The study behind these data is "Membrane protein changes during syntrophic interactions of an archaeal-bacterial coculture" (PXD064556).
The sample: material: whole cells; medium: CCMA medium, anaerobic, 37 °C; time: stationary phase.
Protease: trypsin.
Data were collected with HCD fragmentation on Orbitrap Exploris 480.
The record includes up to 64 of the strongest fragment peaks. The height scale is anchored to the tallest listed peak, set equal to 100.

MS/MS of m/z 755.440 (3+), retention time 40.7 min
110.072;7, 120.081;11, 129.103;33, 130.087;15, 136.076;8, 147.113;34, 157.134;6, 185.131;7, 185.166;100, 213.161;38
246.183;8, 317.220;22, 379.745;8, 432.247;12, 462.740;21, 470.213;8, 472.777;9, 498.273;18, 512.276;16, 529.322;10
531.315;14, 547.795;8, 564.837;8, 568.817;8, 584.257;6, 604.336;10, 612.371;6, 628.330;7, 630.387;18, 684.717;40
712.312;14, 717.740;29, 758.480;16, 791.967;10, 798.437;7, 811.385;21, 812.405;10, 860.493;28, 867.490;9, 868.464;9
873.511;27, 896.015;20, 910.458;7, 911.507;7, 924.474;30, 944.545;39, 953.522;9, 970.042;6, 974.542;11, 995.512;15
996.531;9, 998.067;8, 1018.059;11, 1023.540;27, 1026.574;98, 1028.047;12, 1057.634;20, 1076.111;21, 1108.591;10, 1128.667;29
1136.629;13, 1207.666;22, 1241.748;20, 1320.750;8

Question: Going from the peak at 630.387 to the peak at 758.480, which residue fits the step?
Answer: Difference 128.093, in line with lysine (K) (residue mass 128.095).

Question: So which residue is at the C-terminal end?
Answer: It is lysine (K).

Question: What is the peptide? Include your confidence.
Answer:
1. IVGGFAHNQVLALADKVVDAVK [90%]

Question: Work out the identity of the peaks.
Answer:
- 147.11: y1+
- 246.18: y2+
- 317.22: y3+
- 432.25: y4+
- 531.32: y5+
- 630.39: y6+
- 758.48: y7+
- 379.75: y7++
- 873.51: y8+
- 944.55: y9+
- 472.78: y9++
- 1057.63: y10+
- 529.32: y10++
- 1128.67: y11+
- 564.84: y11++
- 1241.75: y12+
- 791.97: y15++
- 860.49: y16++
- 896.02: y17++
- 998.07: y19++
- 1026.57: y20++
- 684.72: y20+++
- 1076.11: y21++
- 717.74: y21+++
- 213.16: b2+
- 924.47: b9+
- 462.74: b9++
- 1023.54: b10+
- 512.28: b10++
- 1136.63: b11+
- 568.82: b11++
- 1207.67: b12+
- 604.34: b12++
- 1320.75: b13+
- 867.49: b17++
- 974.54: b19++
- 129.10: y1-H2O+
- 130.09: y1-NH3+
- 612.37: y6-H2O+
- 1018.06: y20-NH3++
- 185.17: a2+
- 157.13: int LA-CO
- 185.13: int LA
- 110.07: imm(H)
- 120.08: imm(F)